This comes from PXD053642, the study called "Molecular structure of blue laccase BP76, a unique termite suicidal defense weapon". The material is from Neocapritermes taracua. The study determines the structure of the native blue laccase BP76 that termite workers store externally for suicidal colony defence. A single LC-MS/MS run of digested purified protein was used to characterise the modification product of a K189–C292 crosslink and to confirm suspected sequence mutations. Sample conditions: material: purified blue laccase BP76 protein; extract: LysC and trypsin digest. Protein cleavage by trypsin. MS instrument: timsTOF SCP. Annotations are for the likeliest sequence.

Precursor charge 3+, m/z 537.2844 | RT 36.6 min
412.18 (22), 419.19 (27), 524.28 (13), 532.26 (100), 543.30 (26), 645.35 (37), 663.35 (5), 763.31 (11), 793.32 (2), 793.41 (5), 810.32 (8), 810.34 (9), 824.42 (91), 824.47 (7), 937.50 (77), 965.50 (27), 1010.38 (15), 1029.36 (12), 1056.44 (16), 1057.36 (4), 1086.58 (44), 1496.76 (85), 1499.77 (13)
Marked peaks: 412.18 = PGQE internal; 419.19 = y3; 532.26 = y4; 543.30 = y9++; 645.35 = y5; 937.50 = a9; 965.50 = b9; 1496.76 = y13
Match: LPGQEPIT(-18.01)FLLEDR (confidence 35%); alternatively anything else (confidence 65%)
Precursor neutral mass: 1608.831 Da